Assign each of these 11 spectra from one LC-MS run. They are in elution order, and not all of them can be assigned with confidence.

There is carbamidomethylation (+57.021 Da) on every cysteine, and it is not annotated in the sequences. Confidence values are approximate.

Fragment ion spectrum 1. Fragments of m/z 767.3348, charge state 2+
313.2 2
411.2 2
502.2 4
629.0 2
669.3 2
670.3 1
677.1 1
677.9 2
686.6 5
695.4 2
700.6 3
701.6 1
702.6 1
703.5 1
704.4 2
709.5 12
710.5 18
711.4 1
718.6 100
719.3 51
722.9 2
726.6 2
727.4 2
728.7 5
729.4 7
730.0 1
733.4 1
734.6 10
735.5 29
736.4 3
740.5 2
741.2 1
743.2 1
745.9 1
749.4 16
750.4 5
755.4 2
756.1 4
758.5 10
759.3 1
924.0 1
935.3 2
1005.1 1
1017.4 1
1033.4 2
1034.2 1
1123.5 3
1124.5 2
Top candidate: SRS[Phospho]PSTESQLM[Oxidation]SK
Estimated probability: 50%
Next best: S[Phospho]RSPSTESQLM[Oxidation]SK (10%)
The site of the modification is ambiguous.
Identified fragments for the leading candidate: y6 at 709.5, y10 at 1123.5, b3-H3PO4 at 313.2, b7-H3PO4 at 727.4, prec-H3PO4 2+ at 718.6, prec-H2O 2+ at 758.5, y10 isotope at 1124.5

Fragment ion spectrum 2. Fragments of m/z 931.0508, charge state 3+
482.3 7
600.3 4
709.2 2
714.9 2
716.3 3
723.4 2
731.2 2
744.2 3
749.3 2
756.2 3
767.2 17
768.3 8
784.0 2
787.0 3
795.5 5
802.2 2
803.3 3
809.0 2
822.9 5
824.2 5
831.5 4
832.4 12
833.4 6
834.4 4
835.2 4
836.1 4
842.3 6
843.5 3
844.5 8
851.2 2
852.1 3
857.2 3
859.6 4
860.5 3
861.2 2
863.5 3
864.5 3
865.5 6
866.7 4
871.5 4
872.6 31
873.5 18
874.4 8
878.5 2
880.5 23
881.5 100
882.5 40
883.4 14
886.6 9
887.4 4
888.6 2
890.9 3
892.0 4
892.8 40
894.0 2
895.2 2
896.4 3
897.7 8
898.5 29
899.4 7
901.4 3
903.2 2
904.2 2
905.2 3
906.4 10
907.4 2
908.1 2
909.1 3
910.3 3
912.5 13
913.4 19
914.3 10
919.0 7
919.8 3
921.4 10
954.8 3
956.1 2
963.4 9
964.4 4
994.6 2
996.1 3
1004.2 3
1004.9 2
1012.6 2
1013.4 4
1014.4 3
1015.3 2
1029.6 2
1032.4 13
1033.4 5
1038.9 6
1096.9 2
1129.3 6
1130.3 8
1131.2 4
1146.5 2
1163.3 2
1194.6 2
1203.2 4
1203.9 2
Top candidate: DAEAGGSQSQTPGSTAS[Phospho]SEPVS[Phospho]PVQEK
Estimated probability: 45%
Next best: DAEAGGSQSQTPGSTASS[Phospho]EPVS[Phospho]PVQEK (20%); DAEAGGSQSQTPGS[Phospho]TASSEPVS[Phospho]PVQEK (15%); DAEAGGSQSQTPGST[Phospho]ASSEPVS[Phospho]PVQEK (5%)
The site of the modification is ambiguous.
From protein: Rho GTPase-activating protein 32 (Arhgap32, Q811P8)
Protein positions: 835-861
Identified fragments for the leading candidate: y5 at 600.3, y6 at 767.2, y8 at 963.4, y16 2+ at 880.5, b8 at 716.3, b11 at 1032.4, y8-H3PO4 at 865.5, b10-H2O at 913.4, prec-H3PO4 3+ at 898.5, y8-H3PO4 isotope at 866.7, b10-H2O isotope at 914.3, y8 isotope at 964.4, b11 isotope at 1033.4

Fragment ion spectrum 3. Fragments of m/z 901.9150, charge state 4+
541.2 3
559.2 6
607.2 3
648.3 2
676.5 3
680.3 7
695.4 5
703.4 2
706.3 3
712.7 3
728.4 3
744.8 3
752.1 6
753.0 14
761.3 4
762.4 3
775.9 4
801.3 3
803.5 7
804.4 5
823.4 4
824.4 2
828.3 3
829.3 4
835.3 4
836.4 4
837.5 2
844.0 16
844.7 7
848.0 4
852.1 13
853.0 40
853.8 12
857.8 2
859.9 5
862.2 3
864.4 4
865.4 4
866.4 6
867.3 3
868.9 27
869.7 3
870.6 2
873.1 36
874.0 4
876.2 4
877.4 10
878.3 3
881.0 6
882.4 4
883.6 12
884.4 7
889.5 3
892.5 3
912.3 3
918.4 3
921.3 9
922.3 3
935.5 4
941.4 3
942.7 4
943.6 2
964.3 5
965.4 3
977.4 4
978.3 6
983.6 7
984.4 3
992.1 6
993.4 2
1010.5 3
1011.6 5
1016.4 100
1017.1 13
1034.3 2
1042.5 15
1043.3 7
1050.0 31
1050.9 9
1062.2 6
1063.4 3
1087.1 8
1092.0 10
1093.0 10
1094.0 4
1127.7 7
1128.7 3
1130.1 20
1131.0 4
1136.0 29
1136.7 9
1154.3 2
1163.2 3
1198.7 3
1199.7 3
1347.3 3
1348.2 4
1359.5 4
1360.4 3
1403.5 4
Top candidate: AQEETPQQPEAAAAVTT[Phospho]PVTPAGHSHPETNSNEK
Estimated probability: 60%
Next best: AQEETPQQPEAAAAVTTPVT[Phospho]PAGHSHPETNSNEK (25%); AQEETPQQPEAAAAVT[Phospho]TPVTPAGHSHPETNSNEK (5%)
The site of the modification is ambiguous.
From protein: Band 4.1-like protein 1 (Epb41l1, Q9Z2H5)
Protein positions: 14-47
Identified fragments for the leading candidate: y8 at 918.4, y14 2+ at 753.0, y16 2+ at 853.0, y19 2+ at 1042.5, y20 2+ at 1092.0, y29 3+ at 1016.4, y30 3+ at 1050.0, y31 3+ at 1093.0, y32 3+ at 1136.0, b5 at 559.2, b8 at 912.3, b17-H3PO4 2+ at 853.8, prec-H3PO4 4+ at 877.4

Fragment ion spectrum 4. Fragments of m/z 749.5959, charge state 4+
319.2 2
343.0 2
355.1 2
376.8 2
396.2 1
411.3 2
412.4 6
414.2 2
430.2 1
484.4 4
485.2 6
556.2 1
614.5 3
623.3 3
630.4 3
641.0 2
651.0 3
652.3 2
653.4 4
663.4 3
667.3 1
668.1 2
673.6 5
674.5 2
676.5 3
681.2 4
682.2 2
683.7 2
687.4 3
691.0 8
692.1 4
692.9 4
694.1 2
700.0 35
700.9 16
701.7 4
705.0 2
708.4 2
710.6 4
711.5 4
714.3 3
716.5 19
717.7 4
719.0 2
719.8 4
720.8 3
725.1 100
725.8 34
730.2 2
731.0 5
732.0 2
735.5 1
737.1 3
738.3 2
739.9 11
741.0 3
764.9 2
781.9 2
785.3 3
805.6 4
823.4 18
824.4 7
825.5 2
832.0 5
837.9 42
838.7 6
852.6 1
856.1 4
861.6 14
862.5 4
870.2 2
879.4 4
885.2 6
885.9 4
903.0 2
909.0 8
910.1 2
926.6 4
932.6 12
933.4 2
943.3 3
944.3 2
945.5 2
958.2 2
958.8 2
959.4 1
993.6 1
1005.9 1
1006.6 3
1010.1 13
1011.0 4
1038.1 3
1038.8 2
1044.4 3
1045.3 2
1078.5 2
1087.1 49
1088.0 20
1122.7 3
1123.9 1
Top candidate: AEAAAAPAVAPGPAQPGHVS[Phospho]PTPATTS[Phospho]PGEK
Estimated probability: 50%
Next best: AEAAAAPAVAPGPAQPGHVSPT[Phospho]PATTS[Phospho]PGEK (25%); AEAAAAPAVAPGPAQPGHVS[Phospho]PT[Phospho]PATTSPGEK (5%); AEAAAAPAVAPGPAQPGHVS[Phospho]PTPATT[Phospho]SPGEK (5%)
The site of the modification is ambiguous.
From protein: Numb-like protein (Numbl, O08919)
Protein positions: 244-274
Identified fragments for the leading candidate: y13 2+ at 716.5, y19 2+ at 1010.1, y21 2+ at 1087.1, y25 3+ at 837.9, y28 3+ at 909.0, y29 3+ at 932.6, b5 at 414.2, b6 at 485.2, b8 at 653.4, b10 at 823.4, y26 3+ or y16 2+ at 861.6, prec-H3PO4 4+ at 725.1, b10 isotope at 824.4

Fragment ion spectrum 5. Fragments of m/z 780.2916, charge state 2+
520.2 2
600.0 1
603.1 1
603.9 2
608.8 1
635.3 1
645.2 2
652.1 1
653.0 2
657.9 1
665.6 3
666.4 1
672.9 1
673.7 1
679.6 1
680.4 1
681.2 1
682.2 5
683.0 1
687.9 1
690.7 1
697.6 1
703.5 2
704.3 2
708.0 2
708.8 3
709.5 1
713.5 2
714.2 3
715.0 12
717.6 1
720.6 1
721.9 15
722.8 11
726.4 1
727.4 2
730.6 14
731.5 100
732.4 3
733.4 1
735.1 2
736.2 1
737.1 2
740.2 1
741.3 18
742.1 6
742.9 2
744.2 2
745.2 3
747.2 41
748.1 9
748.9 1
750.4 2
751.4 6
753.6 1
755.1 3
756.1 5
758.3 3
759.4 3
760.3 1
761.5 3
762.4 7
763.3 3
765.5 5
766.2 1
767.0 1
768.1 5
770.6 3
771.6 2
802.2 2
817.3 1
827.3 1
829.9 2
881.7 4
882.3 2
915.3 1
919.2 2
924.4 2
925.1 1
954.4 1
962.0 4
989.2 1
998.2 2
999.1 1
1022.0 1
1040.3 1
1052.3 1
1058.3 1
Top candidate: MNDFHIS[Phospho]DDEEK
Estimated probability: 99%
Next best: none
PTMs: phosphorylation on S7
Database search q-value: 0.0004
From protein: Microtubule-associated protein 9 (Map9, Q3TRR0)
Protein positions: 73-84
Identified fragments: y6 at 802.2, y11 2+ at 715.0, b5 at 645.2, b6 at 758.3, y6-H3PO4 at 704.3, b6-NH3 at 741.3, prec-H3PO4 2+ at 731.5, b6-NH3 isotope at 742.1

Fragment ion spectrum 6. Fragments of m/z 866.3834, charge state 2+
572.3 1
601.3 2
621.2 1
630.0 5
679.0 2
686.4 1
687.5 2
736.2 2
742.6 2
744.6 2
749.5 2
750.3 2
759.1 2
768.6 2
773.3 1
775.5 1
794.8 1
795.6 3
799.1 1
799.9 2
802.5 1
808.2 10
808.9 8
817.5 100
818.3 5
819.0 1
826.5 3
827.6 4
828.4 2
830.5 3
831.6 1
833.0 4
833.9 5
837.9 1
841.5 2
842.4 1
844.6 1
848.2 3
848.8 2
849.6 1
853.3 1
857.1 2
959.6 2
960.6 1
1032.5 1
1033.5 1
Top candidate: LFDDS[Phospho]DERGTVGNVK
Estimated probability: 98%
Next best: none
PTMs: phosphorylation on S5
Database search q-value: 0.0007
From protein: 17S U2 SnRNP complex component HTATSF1 (Htatsf1, Q8BGC0)
Protein positions: 720-734
Identified fragments: y8 at 830.5, y9 at 959.6, prec-H3PO4 2+ at 817.5, y8 isotope at 831.6

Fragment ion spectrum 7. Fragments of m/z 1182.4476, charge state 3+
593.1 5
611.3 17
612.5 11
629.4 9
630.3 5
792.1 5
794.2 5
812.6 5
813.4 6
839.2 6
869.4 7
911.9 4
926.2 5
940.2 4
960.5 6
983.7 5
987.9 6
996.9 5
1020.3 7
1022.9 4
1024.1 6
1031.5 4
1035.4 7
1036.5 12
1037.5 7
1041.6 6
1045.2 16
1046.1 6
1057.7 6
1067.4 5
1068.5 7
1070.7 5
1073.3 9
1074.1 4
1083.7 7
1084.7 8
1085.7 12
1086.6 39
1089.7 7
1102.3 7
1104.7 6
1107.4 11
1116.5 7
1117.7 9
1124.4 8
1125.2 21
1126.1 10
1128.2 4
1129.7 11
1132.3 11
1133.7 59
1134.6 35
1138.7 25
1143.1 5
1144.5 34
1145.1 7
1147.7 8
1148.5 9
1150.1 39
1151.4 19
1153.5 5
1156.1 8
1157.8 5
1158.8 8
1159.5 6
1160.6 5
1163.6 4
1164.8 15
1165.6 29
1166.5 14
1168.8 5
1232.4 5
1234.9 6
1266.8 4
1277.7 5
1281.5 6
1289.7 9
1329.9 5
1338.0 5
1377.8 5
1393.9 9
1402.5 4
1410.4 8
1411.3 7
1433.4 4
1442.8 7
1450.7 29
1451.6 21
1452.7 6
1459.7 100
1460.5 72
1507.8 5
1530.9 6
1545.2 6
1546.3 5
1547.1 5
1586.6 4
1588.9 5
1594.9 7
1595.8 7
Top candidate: GASAATGIPLES[Phospho]DEDSNDNDNDLENENCM[Oxidation]HTN
Estimated probability: 45%
Next best: GASAATGIPLESDEDS[Phospho]NDNDNDLENENCM[Oxidation]HTN (25%); GAS[Phospho]AATGIPLESDEDSNDNDNDLENENCM[Oxidation]HTN (10%); GASAAT[Phospho]GIPLESDEDSNDNDNDLENENCM[Oxidation]HTN (5%)
The site of the modification is ambiguous.
From protein: Ubiquitin carboxyl-terminal hydrolase 15 (Usp15, Q8R5H1)
Protein positions: 950-981
Identified fragments for the leading candidate: y6 at 792.1, y8 at 1035.4, y19 2+ at 1148.5, y21 2+ at 1289.7, b8 at 629.4, b8-H2O at 611.3, b14-H3PO4 at 1281.5, a12 at 1107.4, prec-H3PO4 3+ at 1150.1

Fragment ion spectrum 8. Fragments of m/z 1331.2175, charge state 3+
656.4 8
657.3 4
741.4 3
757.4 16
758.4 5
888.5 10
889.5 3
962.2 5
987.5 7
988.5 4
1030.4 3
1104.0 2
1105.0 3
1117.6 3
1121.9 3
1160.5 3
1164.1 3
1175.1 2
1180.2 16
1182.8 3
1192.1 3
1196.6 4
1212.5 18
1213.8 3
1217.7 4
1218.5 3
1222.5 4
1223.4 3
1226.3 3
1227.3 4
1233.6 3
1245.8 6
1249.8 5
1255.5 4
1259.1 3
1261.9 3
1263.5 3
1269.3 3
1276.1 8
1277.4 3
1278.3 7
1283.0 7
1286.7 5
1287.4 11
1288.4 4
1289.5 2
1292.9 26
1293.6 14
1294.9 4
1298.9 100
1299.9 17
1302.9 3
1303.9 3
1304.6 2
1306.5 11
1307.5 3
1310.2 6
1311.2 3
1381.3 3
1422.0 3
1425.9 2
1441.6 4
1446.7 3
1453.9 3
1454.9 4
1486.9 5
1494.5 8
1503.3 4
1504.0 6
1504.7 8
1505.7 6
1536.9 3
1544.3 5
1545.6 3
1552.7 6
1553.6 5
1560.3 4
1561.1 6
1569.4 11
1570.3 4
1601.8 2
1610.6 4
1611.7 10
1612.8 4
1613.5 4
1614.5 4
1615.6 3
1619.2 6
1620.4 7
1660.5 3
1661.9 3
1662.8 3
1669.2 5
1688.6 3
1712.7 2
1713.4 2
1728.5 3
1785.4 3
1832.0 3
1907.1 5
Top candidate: IDEPNTPYHNM[Oxidation]IGDDEDAYS[Phospho]DSEGNEVMTPDILAK
Estimated probability: 55%
Next best: IDEPNTPYHNM[Oxidation]IGDDEDAYSDS[Phospho]EGNEVMTPDILAK (20%); IDEPNT[Phospho]PYHNM[Oxidation]IGDDEDAYSDSEGNEVMTPDILAK (10%)
The site of the modification is ambiguous.
Identified fragments for the leading candidate: y6 at 656.4, y7 at 757.4, y8 at 888.5, y9 at 987.5, y12 at 1287.4, y23 2+ at 1276.1, y31 3+ at 1180.2, y34 3+ at 1293.6, b12 at 1441.6, b28-H3PO4 2+ at 1569.4, y32 3+ or y11-H2O at 1212.5, b26-NH3 2+ or b26-H2O 2+ at 1494.5, prec-H3PO4 3+ at 1298.9, y6 isotope at 657.3, y7 isotope at 758.4, y8 isotope at 889.5, y9 isotope at 988.5

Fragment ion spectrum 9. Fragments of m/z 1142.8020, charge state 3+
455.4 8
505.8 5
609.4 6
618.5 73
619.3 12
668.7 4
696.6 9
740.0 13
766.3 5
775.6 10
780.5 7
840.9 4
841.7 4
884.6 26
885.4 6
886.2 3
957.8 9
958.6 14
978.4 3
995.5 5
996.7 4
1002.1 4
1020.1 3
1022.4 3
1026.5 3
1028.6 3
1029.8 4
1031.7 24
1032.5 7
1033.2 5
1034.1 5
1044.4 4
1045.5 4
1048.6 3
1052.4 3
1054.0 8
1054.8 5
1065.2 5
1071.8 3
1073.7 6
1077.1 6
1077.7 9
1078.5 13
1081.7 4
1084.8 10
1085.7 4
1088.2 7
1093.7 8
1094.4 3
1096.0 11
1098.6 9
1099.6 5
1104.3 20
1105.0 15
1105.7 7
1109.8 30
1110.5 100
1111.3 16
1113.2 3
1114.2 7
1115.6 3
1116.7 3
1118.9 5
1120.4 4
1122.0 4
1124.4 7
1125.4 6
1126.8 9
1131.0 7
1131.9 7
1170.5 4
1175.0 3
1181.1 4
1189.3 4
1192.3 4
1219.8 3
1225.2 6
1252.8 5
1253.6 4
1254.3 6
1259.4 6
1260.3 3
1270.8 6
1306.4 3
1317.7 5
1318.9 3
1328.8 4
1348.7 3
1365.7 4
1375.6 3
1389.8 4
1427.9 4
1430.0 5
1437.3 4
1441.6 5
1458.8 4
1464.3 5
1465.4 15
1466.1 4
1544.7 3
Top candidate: LDS[Phospho]DS[Phospho]DEEDAQFFSMASGVPQTPAPEPSRR
Estimated probability: 99%
Next best: none
PTMs: phosphorylation on S3 and phosphorylation on S5
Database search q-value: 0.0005
From protein: Autophagy-related protein 2 homolog A (Atg2a, Q6P4T0)
Protein positions: 873-902
Identified fragments: y11 2+ at 618.5, y13 2+ at 696.6, y14 2+ at 740.0, y15 2+ at 775.6, y16 2+ at 840.9, y17 2+ at 884.6, y18 2+ at 957.8, y19 2+ at 1031.7, b20-H3PO4 2+ or y20 2+ at 1096.0, prec-H3PO4 3+ at 1110.5

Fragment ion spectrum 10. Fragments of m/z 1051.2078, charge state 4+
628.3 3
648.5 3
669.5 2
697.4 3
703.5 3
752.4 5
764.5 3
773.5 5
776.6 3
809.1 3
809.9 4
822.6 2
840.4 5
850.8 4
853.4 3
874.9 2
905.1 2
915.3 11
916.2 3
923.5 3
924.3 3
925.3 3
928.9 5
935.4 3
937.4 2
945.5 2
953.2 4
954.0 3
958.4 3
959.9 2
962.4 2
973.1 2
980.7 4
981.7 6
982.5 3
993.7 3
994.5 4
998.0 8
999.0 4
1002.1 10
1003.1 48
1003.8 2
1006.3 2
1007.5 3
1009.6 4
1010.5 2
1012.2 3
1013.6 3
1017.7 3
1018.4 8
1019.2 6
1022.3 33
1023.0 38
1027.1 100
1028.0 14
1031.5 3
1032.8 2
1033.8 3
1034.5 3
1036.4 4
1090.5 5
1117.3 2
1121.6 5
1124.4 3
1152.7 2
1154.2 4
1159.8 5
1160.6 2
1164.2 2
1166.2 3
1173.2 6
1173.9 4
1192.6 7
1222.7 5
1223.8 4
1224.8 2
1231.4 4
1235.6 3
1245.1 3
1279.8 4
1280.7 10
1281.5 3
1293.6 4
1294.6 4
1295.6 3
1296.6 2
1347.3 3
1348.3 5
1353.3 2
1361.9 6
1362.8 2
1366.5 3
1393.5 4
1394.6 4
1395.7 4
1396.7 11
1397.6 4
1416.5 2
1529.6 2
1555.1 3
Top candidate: [Gln->pyro-Glu]-QS[Phospho]PDHPTLGASVLHITENGPTEVDYSPSDIQDSSLS[Phospho]HK
Estimated probability: 25%
Next best: [Gln->pyro-Glu]-QS[Phospho]PDHPTLGASVLHITENGPTEVDYSPSDIQDSS[Phospho]LSHK (20%); [Gln->pyro-Glu]-QS[Phospho]PDHPTLGASVLHITENGPTEVDYSPSDIQDS[Phospho]SLSHK (20%); [Gln->pyro-Glu]-QS[Phospho]PDHPTLGASVLHITENGPTEVDYSPS[Phospho]DIQDSSLSHK (5%)
The site of the modification is ambiguous.
Identified fragments for the leading candidate: y7 at 853.4, prec-H3PO4 4+ at 1027.1

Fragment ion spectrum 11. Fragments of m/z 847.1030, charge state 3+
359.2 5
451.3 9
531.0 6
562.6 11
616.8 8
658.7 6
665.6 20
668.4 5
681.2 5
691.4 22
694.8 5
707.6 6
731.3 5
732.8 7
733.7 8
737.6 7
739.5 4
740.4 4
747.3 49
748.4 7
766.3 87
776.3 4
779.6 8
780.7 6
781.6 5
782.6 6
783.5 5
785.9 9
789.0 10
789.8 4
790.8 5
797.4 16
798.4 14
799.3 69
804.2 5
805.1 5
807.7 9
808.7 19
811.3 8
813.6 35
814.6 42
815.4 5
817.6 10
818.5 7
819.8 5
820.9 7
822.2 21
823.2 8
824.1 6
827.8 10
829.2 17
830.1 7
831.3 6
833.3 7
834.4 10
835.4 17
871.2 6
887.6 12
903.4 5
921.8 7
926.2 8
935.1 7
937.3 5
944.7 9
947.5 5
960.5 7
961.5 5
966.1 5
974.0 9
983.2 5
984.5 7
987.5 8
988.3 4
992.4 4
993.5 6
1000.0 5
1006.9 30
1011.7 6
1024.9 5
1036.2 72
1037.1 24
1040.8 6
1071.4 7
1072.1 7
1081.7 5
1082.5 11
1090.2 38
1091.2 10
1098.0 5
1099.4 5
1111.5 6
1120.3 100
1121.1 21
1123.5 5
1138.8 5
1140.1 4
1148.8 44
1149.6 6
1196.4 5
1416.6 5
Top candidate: GSVGPAPSLSELDLRPPS[Phospho]PINLSR
Estimated probability: 80%
Next best: GSVGPAPSLSELDLRPPSPINLS[Phospho]R (5%)
The site of the modification is ambiguous.
From protein: Proline-rich transmembrane protein 3 (Prrt3, Q6PE13)
Protein positions: 782-805
Identified fragments for the leading candidate: y11 2+ at 665.6, y13 2+ at 779.6, y15 2+ at 887.6, y17 2+ at 987.5, y18 2+ at 1036.2, y18 3+ at 691.4, y20 2+ at 1120.3, y20 3+ at 747.3, y21 2+ at 1148.8, y22 3+ at 799.3, b16 2+ at 789.0, b6-H2O at 451.3, b9 or y21 3+ at 766.3, prec-H3PO4 3+ at 814.6

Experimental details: This one is from Mus musculus. Global hippocampal phosphoproteome profiling of the 5XFAD familial Alzheimer's disease mouse model versus wild-type mice across three ages (three, six and nine months) with equal numbers of males and females. These runs belong to the nine-month time point. Conditions of this sample: material: hippocampus; time: 9 months of age; extract: TiO2-enriched phosphopeptides. The proteins were cleaved with trypsin. Which instrument and fragmentation? LTQ Orbitrap Elite and CID. MS2 resolution: low (0.5 m/z tolerance).